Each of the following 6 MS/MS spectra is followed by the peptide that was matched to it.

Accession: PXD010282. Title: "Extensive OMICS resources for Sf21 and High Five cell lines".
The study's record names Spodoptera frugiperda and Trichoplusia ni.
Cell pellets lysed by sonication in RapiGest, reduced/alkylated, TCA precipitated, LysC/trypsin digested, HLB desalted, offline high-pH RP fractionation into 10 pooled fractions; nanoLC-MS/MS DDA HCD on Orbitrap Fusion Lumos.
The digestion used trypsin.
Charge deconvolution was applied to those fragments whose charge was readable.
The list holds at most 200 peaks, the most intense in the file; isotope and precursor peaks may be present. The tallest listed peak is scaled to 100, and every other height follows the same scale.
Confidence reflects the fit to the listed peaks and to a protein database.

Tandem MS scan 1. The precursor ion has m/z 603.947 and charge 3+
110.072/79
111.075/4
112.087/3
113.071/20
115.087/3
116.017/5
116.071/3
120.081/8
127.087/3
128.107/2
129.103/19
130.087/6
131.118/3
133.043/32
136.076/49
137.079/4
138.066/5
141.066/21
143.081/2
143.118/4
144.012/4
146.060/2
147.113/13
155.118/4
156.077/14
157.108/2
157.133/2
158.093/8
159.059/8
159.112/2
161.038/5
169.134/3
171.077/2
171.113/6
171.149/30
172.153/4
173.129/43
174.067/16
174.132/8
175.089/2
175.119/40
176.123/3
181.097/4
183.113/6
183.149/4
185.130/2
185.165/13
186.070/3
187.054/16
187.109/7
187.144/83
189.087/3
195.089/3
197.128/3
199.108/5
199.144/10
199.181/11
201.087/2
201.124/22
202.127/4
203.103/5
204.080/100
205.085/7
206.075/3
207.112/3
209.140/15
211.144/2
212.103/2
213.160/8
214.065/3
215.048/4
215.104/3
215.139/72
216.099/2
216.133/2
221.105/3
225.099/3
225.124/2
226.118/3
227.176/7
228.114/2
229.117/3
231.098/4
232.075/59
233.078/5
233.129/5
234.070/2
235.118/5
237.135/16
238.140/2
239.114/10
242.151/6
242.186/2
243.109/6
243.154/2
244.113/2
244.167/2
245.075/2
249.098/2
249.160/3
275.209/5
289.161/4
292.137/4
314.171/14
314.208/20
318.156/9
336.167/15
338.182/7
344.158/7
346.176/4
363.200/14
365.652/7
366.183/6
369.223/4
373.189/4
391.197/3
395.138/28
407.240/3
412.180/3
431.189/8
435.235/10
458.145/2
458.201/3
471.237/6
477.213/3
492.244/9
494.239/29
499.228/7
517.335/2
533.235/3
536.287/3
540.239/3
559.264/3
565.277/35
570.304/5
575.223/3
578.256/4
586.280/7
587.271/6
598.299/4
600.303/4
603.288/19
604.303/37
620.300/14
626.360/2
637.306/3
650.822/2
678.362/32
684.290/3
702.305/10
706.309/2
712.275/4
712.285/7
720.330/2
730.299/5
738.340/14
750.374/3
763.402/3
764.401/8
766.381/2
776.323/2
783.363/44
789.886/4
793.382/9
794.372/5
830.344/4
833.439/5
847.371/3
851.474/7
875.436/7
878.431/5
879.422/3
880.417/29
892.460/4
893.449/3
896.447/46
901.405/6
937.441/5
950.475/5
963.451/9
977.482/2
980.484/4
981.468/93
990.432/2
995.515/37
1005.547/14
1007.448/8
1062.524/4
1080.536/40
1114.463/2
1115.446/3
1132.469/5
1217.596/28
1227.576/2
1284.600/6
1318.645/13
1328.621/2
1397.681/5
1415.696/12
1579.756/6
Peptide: C[Carbamidomethyl]AYPTHVTSDLAMSTR, high, 99%
Molecular formula: C75H120N22O26S2 | Calculated mass: 1808.8186 Da | Intensity explained: 50% | Bond coverage: 13 of 15 | Stretches of unproven order: C1-A2, S14-T15
Fragment annotation: 110.07 [H immonium] | 111.08 [H immonium M+1] | 112.09 [R-NH3 immonium] | 133.04 [a1+] | 136.08 [Y immonium] | 137.08 [Y immonium M+1] | 157.11 [y1-H2O+] | 157.13 [int. LA-CO] | 158.09 [y1-NH3+] | 171.08 [int. TS-H2O] | 171.11 [int. PT-CO] | 173.13 [int. VT-CO] | 174.13 [int. VT-CO M+1] | 175.12 [y1+] | 176.12 [y1+ M+1] | 181.10 [int. PT-H2O] | 183.11 [int. VT-H2O] | 185.13 [int. LA] | 189.09 [int. TS] | 199.11 [int. PT] | 201.12 [int. VT] | 202.13 [int. VT M+1] | 204.08 [a2+] | 205.09 [a2+ M+1] | 209.14 [int. HV-CO] | 214.07 [b2-H2O+] | 221.11 [int. TH-H2O] | 229.12 [int. DL] | 232.08 [b2+] | 233.08 [b2+ M+1] | 237.14 [int. HV] | 238.14 [int. HV M+1] | 239.11 [int. TH] | 318.16 [int. PTH-H2O] | 336.17 [int. PTH] | 338.18 [int. THV] | 346.18 [y3-NH3+] | 363.20 [y3+] | 365.65 [b6++] | 395.14 [b3+] | 435.24 [int. PTHV] | 477.21 [y4-NH3+] | 494.24 [y4+] | 499.23 [int. YPTH] | 536.29 [int. PTHVT] | 565.28 [y5+] | 575.22 [b5-H2O+] | 650.82 [y12-H2O++] | 678.36 [y6+] | 702.31 [a6+] | 712.29 [b6-H2O+] | 730.30 [b6+] | 789.89 [y14++] | 793.38 [y7+] | 880.42 [y8+] | 963.45 [y9-H2O+] | 981.47 [y9+] | 1062.52 [y10-H2O+] | 1080.54 [y10+] | 1114.46 [b10-H2O+] | 1132.47 [b10+] | 1217.60 [y11+] | 1318.65 [y12+] | 1397.68 [y13-H2O+] | 1415.70 [y13+]

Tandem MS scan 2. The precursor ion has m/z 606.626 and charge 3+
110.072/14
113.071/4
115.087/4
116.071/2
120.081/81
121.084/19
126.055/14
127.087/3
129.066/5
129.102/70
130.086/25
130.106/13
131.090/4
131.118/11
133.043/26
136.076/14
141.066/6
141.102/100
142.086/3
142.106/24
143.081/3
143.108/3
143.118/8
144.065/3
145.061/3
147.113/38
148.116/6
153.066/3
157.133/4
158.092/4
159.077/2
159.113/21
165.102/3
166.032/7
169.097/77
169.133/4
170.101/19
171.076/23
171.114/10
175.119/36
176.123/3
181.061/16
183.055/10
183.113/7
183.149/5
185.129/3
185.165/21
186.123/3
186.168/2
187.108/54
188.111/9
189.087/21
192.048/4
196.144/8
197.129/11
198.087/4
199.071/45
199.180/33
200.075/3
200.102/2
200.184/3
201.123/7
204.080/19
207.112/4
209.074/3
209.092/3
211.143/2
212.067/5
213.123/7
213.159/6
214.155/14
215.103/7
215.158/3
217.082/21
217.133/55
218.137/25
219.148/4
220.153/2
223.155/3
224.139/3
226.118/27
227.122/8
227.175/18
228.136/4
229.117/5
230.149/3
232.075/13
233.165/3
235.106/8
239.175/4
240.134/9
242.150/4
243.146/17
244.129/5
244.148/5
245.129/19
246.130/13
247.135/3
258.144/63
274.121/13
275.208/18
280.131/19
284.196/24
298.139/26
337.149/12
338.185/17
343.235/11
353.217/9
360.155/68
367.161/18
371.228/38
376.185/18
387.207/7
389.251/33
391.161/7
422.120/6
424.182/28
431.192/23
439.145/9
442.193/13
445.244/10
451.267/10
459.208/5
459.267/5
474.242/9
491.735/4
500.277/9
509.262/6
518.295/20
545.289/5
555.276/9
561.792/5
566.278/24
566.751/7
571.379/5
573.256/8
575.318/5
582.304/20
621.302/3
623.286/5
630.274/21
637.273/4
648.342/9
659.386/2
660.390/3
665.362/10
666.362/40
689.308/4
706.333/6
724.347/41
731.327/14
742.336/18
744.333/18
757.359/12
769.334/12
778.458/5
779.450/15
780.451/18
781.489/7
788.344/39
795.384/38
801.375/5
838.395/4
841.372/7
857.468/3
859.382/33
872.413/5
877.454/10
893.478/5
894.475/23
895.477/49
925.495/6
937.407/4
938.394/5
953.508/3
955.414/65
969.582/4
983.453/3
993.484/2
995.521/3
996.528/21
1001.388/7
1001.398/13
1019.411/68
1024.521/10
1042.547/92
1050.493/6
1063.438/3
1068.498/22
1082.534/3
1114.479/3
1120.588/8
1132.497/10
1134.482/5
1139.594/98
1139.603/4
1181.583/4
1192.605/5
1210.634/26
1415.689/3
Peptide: ESVSGLLIC[Carbamidomethyl]AGTGGGHM[Oxidation]R, high, 99%
Molecular formula: C73H124N24O26S2 | Calculated mass: 1816.8560 Da | Intensity explained: 22% | Bond coverage: 11 of 17 | Stretches of unproven order: E1-S2, V3-S4, G5-L7, H16-M17
Fragment annotation: 110.07 [H immonium] | 133.04 [C(cam) immonium] | 153.07 [y2-NH3++] | 158.09 [y1-NH3+] | 175.12 [y1+] | 176.12 [y1+ M+1] | 189.09 [a2+] | 199.07 [b2-H2O+] | 200.08 [b2-H2O+ M+1] | 217.08 [b2+] | 298.14 [b3-H2O+] | 442.19 [b5-H2O+] | 459.21 [y3+] | 555.28 [b6-H2O+] | 566.28 [y6-CH4SO+] | 566.75 [y11++] | 573.26 [y5+] | 630.27 [y6+] | 724.35 [y8-CH4SO+] | 731.33 [y7+] | 788.34 [y8+] | 795.38 [y9-CH4SO+] | 841.37 [y9-H2O+] | 859.38 [y9+] | 955.41 [y10-CH4SO+] | 1001.40 [y10-H2O+] | 1019.41 [y10+] | 1068.50 [y11-CH4SO+] | 1114.48 [y11-H2O+] | 1132.50 [y11+] | 1181.58 [y12-CH4SO+] | 1415.69 [y14+]

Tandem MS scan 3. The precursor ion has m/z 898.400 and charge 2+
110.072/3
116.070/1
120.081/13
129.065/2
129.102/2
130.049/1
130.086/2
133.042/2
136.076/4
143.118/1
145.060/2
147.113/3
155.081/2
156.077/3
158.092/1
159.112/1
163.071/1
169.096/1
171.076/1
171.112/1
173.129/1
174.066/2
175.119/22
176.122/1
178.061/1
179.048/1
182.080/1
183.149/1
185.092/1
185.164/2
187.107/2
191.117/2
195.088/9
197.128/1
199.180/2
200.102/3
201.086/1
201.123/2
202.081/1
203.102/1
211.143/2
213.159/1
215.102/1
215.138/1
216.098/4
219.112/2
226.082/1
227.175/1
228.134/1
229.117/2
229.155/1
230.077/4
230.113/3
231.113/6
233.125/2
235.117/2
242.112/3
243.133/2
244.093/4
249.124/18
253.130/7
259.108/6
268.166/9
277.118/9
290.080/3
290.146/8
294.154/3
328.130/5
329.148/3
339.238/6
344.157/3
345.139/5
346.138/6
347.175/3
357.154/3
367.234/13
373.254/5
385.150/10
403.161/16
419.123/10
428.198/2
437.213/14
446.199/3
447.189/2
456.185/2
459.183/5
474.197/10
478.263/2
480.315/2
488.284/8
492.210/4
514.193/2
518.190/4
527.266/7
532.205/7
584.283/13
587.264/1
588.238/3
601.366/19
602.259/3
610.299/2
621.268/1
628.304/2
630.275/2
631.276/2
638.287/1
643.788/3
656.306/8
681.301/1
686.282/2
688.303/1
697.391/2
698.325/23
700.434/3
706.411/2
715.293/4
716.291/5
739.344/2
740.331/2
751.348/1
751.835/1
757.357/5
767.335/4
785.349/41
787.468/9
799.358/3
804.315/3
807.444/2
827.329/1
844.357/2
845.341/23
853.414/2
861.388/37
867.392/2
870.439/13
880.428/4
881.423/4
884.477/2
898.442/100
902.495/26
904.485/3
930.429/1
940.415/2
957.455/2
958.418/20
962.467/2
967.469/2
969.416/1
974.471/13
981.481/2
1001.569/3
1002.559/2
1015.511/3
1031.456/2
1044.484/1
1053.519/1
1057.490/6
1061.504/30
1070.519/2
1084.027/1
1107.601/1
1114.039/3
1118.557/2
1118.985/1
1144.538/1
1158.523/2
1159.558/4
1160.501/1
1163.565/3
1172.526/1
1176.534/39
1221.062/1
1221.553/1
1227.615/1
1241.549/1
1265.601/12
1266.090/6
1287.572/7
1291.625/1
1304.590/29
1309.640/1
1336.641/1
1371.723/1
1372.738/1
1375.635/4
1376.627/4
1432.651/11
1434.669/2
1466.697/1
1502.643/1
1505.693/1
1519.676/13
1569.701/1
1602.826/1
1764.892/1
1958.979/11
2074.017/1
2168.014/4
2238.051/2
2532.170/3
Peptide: EFSGAQDSLYNFFDR, high, 99%
Molecular formula: C81H110N20O27 | Calculated mass: 1794.7849 Da | Intensity explained: 38% | Bond coverage: 13 of 14 | Source protein: Anaphase-promoting complex subunit 5 (LOC118272985, A0A2H1VHZ5) | Species: Spodoptera frugiperda | Stretches of unproven order: E1-F2
Fragment annotation: 120.08 [F immonium] | 129.07 [int. GA] | 136.08 [Y immonium] | 145.06 [int. SG] | 158.09 [y1-NH3+] | 173.13 [int. SL-CO] | 175.12 [y1+] | 176.12 [y1+ M+1] | 200.10 [int. AQ] | 201.12 [int. SL] | 216.10 [int. SGA] | 244.09 [int. QD] | 249.12 [a2+] | 259.11 [b2-H2O+] | 277.12 [b2+] | 290.15 [y2+] | 344.16 [int. SGAQ] | 346.14 [b3-H2O+] | 403.16 [b4-H2O+] | 437.21 [y3+] | 474.20 [b5-H2O+] | 492.21 [b5+] | 584.28 [y4+] | 602.26 [b6-H2O+] | 643.79 [y10-H2O++] | 681.30 [y5-NH3+] | 698.33 [y5+] | 751.84 [y13-NH3++] | 804.32 [b8-H2O+] | 844.36 [y6-NH3+] | 861.39 [y6+] | 957.46 [y7-NH3+] | 974.47 [y7+] | 1044.48 [y8-NH3+] | 1061.50 [y8+] | 1158.52 [y9-H2O+] | 1176.53 [y9+] | 1287.57 [y10-NH3+] | 1304.59 [y10+] | 1375.64 [y11+] | 1376.63 [y11+ M+1] | 1432.65 [y12+] | 1502.64 [y13-NH3+] | 1519.68 [y13+]

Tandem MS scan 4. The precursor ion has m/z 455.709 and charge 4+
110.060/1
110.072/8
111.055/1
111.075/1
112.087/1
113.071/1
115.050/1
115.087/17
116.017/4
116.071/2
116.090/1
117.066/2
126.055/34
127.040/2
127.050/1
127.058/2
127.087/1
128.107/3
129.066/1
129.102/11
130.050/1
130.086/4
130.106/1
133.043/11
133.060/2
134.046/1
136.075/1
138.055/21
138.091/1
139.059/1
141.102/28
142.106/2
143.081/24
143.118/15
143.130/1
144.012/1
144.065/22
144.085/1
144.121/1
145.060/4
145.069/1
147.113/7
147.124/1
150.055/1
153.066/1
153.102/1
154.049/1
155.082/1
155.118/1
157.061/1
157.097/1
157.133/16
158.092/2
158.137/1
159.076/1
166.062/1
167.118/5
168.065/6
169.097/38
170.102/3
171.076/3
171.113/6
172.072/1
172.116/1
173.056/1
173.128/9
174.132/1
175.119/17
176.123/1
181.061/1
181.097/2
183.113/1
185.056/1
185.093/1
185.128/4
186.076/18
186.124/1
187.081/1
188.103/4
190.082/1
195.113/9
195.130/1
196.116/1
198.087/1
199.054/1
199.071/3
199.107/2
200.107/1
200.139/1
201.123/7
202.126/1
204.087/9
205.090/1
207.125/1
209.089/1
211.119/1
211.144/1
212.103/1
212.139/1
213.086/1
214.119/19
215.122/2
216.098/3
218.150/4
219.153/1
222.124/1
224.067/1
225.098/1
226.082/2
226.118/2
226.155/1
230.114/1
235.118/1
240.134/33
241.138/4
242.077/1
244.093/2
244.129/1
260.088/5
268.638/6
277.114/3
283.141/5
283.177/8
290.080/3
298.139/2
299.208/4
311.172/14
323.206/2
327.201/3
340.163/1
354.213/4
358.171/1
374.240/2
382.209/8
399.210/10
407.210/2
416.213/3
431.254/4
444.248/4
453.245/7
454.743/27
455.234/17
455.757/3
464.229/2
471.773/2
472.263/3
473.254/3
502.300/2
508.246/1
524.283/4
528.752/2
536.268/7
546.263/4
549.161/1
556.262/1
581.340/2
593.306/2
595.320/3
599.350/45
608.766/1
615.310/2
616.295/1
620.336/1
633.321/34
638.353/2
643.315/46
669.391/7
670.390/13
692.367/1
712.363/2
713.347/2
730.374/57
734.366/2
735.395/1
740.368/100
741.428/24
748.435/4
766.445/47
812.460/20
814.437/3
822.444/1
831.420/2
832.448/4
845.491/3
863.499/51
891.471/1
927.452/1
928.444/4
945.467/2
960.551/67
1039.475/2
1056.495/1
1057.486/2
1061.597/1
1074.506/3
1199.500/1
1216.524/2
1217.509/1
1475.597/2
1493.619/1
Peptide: AAAISGDC[Carbamidomethyl]ENTPPHSHR, high, 99%
Molecular formula: C73H114N26O27S | Calculated mass: 1818.8067 Da | Intensity explained: 22% | Bond coverage: 11 of 16 | Source protein: SFRICE_006025 (LOC126911514, A0A2H1WWA6) | Species: Spodoptera frugiperda | Stretches of unproven order: S5-C8, S15-H16
Fragment annotation: 110.07 [H immonium] | 111.08 [H immonium M+1] | 112.09 [R-NH3 immonium] | 115.09 [a2+] | 116.09 [a2+ M+1] | 133.04 [C(cam) immonium] | 134.05 [C(cam) immonium M+1] | 143.08 [b2+] | 158.09 [y1-NH3+] | 175.12 [y1+] | 176.12 [y1+ M+1] | 186.12 [a3+] | 200.11 [y3++] | 214.12 [b3+] | 215.12 [b3+ M+1] | 242.08 [int. SGD-H2O] | 244.13 [y6+++] | 260.09 [int. SGD] | 268.64 [y4++] | 299.21 [a4+] | 327.20 [b4+] | 399.21 [y3+] | 407.21 [y7-H2O++] | 416.21 [y7++] | 453.25 [b6-H2O+] | 464.23 [y8-H2O++] | 528.75 [y9-H2O++] | 536.27 [y4+] | 556.26 [int. PPHSH] | 608.77 [y10-H2O++] | 615.31 [y5-H2O+] | 616.30 [y5-NH3+] | 633.32 [y5+] | 712.36 [y6-H2O+] | 713.35 [y6-NH3+] | 730.37 [y6+] | 831.42 [y7+] | 927.45 [y8-H2O+] | 928.44 [y8-NH3+] | 945.47 [y8+] | 1056.50 [y9-H2O+] | 1057.49 [y9-NH3+] | 1074.51 [y9+] | 1216.52 [y10-H2O+] | 1217.51 [y10-NH3+] | 1475.60 [y13-H2O+] | 1493.62 [y13+]

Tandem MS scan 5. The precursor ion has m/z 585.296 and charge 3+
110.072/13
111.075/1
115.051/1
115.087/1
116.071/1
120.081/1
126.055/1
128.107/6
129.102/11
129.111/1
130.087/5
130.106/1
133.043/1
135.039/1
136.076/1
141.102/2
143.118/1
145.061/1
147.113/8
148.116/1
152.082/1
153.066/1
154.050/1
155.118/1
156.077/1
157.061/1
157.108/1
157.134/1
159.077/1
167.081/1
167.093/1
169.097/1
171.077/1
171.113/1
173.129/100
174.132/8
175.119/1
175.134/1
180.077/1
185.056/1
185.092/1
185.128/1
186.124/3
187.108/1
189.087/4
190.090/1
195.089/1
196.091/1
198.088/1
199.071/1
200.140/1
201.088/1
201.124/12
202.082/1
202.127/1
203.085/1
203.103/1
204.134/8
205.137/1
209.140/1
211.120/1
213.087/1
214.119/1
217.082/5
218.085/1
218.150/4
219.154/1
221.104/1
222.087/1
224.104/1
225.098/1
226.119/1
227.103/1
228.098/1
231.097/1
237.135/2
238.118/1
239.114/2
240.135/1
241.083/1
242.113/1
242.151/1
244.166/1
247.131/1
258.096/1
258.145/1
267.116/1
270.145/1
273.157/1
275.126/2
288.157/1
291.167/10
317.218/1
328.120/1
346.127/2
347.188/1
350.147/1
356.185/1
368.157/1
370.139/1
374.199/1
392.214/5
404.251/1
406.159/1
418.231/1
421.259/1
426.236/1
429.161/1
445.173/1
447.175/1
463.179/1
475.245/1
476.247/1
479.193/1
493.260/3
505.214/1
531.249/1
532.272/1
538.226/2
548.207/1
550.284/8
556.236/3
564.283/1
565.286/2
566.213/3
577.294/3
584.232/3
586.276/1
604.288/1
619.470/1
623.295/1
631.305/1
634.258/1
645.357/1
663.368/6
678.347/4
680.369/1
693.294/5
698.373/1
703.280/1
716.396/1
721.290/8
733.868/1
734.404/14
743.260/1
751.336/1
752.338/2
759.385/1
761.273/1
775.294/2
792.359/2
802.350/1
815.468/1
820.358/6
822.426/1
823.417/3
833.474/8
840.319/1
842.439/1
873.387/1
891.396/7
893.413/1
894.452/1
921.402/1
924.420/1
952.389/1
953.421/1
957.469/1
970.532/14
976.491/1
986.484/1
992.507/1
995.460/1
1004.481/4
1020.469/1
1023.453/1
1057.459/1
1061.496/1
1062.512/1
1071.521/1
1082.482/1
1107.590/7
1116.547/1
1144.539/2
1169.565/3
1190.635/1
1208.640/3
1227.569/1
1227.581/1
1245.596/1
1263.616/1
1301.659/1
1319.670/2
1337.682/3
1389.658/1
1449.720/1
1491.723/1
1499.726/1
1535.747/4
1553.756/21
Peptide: SISEETHHVALGTTSGK, high, 99%
Molecular formula: C73H120N22O28 | Calculated mass: 1752.8642 Da | Intensity explained: 70% | Bond coverage: 15 of 16 | Source protein: WD repeat-containing protein 43 (LOC118276988, A0A9R0DY07) | Species: Spodoptera frugiperda | Stretches of unproven order: S1-I2
Fragment annotation: 110.07 [H immonium] | 111.08 [H immonium M+1] | 129.10 [y1-H2O+] | 130.09 [y1-NH3+] | 130.11 [y1-H2O+ M+1] | 143.12 [int. VA-CO] | 145.06 [int. SG] | 147.11 [y1+] | 148.12 [y1+ M+1] | 157.13 [int. AL-CO] | 159.08 [int. GT] | 171.08 [int. TS-H2O] | 171.11 [int. VA] | 173.13 [a2+] | 174.13 [a2+ M+1] | 175.13 [a2+ M+2] | 185.09 [int. TT-H2O] | 185.13 [int. AL] | 186.12 [y2-H2O+] | 187.11 [y2-NH3+] | 189.09 [int. TS] | 190.09 [int. TS M+1] | 199.07 [int. SE-H2O] | 201.12 [b2+] | 202.13 [b2+ M+1] | 203.10 [int. TT] | 204.13 [y2+] | 205.14 [y2+ M+1] | 209.14 [int. HV-CO] | 211.12 [int. TH-CO] | 213.09 [int. ET-H2O] | 217.08 [int. SE] | 218.09 [int. SE M+1] | 221.10 [int. TH-H2O] | 231.10 [int. ET] | 237.14 [int. HV] | 239.11 [int. TH] | 242.15 [int. ALG] | 247.13 [int. HH-CO] | 270.15 [b3-H2O+] | 273.16 [y3-H2O+] | 275.13 [int. HH] | 288.16 [b3+] | 291.17 [y3+] | 346.13 [int. SEE] | 350.15 [int. ETH-H2O] | 368.16 [int. ETH] | 374.20 [y4-H2O+] | 392.21 [y4+] | 421.26 [int. HVAL] | 447.18 [int. SEET] | 475.25 [int. THHV] | 493.26 [y5+] | 505.21 [int. ETHH] | 532.27 [y6-H2O+] | 550.28 [y6+] | 645.36 [y7-H2O+] | 663.37 [y7+] | 716.40 [y8-H2O+] | 733.87 [y14++] | 734.40 [y8+] | 815.47 [y9-H2O+] | 833.47 [y9+] | 893.41 [a8+] | 921.40 [b8+] | 970.53 [y10+] | 1020.47 [b9+] | 1107.59 [y11+] | 1190.64 [y12-H2O+] | 1208.64 [y12+] | 1319.67 [y13-H2O+] | 1337.68 [y13+] | 1535.75 [y15-H2O+] | 1553.76 [y15+]

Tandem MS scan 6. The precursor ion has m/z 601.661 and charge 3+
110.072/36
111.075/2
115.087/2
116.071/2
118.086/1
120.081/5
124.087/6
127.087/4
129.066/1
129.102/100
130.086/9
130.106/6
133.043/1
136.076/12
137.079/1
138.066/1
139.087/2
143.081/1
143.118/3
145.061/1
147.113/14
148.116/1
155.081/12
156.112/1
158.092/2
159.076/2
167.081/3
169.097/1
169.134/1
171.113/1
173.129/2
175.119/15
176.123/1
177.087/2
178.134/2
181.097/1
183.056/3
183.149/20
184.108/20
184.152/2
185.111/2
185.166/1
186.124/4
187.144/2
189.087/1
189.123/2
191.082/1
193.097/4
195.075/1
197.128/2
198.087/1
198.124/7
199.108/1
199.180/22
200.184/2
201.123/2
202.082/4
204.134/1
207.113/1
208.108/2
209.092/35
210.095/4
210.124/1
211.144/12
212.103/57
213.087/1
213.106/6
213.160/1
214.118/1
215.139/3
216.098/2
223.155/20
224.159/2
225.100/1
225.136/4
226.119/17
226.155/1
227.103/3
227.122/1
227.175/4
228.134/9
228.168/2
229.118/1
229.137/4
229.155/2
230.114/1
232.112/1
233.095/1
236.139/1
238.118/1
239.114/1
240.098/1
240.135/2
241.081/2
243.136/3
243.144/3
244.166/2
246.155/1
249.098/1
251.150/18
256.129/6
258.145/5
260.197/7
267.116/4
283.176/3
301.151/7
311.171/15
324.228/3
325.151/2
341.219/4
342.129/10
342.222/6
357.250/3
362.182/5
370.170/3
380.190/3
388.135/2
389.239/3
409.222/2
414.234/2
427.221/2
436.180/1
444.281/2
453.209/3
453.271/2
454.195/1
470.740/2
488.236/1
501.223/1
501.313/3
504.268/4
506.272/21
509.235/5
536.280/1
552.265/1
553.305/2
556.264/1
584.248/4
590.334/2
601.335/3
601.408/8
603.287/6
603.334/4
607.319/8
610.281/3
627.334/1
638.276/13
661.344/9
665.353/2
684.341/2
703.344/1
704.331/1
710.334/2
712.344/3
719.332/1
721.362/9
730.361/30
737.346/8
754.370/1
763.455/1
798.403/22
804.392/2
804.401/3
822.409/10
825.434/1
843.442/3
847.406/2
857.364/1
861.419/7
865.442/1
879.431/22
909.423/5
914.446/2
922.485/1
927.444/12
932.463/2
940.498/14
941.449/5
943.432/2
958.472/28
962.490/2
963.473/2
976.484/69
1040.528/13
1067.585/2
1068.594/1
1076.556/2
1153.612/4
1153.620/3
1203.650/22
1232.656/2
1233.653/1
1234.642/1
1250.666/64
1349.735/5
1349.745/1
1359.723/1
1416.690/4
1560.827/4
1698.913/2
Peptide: NKPNVPLLEHC[Carbamidomethyl]NVIR, high, 99%
Molecular formula: C78H131N25O22S | Calculated mass: 1801.9621 Da | Intensity explained: 21% | Bond coverage: 11 of 14 | Stretches of unproven order: N1-K2, P3-N4, V13-I14
Fragment annotation: 110.07 [H immonium] | 111.08 [H immonium M+1] | 133.04 [C(cam) immonium] | 158.09 [y1-NH3+] | 175.12 [y1+] | 176.12 [y1+ M+1] | 225.14 [b2-H2O+] | 226.12 [b2-NH3+] | 227.12 [b2-NH3+ M+1] | 243.14 [b2+] | 311.17 [int. PNV] | 324.23 [int. PLL] | 362.18 [int. LEH-H2O] | 380.19 [int. LEH] | 453.27 [int. PLLE] | 501.31 [y4+] | 536.28 [b5-NH3+] | 553.31 [b5+] | 661.34 [y5+] | 798.40 [y6+] | 927.44 [y7+] | 1040.53 [y8+] | 1153.61 [y9+] | 1232.66 [y10-H2O+] | 1233.65 [y10-H2O+ M+1] | 1250.67 [y10+] | 1349.74 [y11+] | 1416.69 [b12+] | 1560.83 [y13+]